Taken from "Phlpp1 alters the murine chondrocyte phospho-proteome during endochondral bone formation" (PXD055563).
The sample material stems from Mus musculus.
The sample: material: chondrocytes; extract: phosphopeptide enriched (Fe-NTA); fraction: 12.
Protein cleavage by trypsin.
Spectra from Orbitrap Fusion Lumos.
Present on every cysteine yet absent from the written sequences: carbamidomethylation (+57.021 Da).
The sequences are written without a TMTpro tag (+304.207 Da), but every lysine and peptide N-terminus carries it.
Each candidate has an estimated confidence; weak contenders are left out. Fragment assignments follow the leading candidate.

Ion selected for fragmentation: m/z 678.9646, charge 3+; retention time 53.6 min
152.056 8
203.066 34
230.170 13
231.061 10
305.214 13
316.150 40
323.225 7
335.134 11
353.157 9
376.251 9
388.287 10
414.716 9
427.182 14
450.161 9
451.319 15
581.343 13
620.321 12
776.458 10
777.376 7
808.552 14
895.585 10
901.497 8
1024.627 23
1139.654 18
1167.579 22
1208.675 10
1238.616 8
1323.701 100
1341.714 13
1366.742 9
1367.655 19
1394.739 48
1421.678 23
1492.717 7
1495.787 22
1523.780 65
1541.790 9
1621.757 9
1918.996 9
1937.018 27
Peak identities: {"b1 +A": 376.251, "b2 +K": 808.552, "b3 +S": 895.585, "b4 +E": 1024.627, "b5 +D": 1139.654, "b7 +S(+79.97)D": 1421.678, "b8 +A": 1492.717, "b9 +E": 1621.757, "y2-H3PO4": 203.066, "y3-H3PO4": 316.150, "b6-H3PO4": 1208.675, "b7-H3PO4": 1323.701, "b8-H3PO4": 1394.739, "b9-H3PO4": 1523.780, "cleaved tag": 305.214}
ID: AKSEDS(+79.97)DAELS(+79.97)D [high]
Mods: phosphorylation on S6 and phosphorylation on S11 | Molecular formula: C65[13C]14H131N15[15N]4O38P2 | Calculated mass: 2033.8729 Da | Precursor error: -0.4 ppm | Share of listed intensity explained: 58% | Source protein: Zinc finger MYM-type protein 4 (Zmym4, A2A791) | Order not shown by the fragments: S6-D7, L10-D12